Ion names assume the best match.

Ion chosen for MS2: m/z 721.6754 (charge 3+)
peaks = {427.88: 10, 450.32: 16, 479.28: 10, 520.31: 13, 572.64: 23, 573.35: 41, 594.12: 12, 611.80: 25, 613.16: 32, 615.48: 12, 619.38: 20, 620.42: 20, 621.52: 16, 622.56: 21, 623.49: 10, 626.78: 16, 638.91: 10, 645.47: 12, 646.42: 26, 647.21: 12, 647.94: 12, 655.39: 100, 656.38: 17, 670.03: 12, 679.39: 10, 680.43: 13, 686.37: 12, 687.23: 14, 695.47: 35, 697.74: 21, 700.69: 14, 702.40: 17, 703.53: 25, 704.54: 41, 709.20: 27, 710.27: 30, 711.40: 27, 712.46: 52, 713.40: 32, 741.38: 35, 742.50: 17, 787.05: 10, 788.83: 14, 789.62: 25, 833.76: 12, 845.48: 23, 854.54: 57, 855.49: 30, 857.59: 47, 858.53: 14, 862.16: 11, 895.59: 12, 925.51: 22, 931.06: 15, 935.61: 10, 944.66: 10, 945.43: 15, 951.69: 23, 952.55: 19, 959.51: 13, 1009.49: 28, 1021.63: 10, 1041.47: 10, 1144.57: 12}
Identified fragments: {"450.32": "y_4", "479.28": "b_4", "520.31": "y_9(2+)", "594.12": "b_5", "613.16": "y_5 or y_11(2+)", "655.39": "b_12(2+)", "695.47": "b_6", "741.38": "y_6", "742.50": "y_6 13C", "854.54": "y_7", "855.49": "y_7 13C", "857.59": "b_15(2+)", "925.51": "y_8", "931.06": "b_16(2+)", "959.51": "b_17(2+)"}
Matches:
1. FM(+15.99)IADTEDGQNAIQYFGVK	90%
Elemental formula: C96H143N23O32S | Calculated mass: 2161.9990 Da | Precursor error: +2.5 ppm | Explained intensity: 33% | Cleavages seen: 10 of 18 | Protein's organism: Ceratopteris richardii | Order taken from the database: F1-A4, E7-Q10, Q14-Y15, V18-K19

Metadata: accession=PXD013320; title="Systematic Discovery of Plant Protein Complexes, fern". Sample species: Ceratopteris richardii. Sample conditions: run type: fraction series; material: frond extract; extract: native extract, size exclusion chromatography. Protease for the digest: trypsin. The instrument used was Orbitrap Fusion. MS2 resolution: low (0.5 m/z tolerance).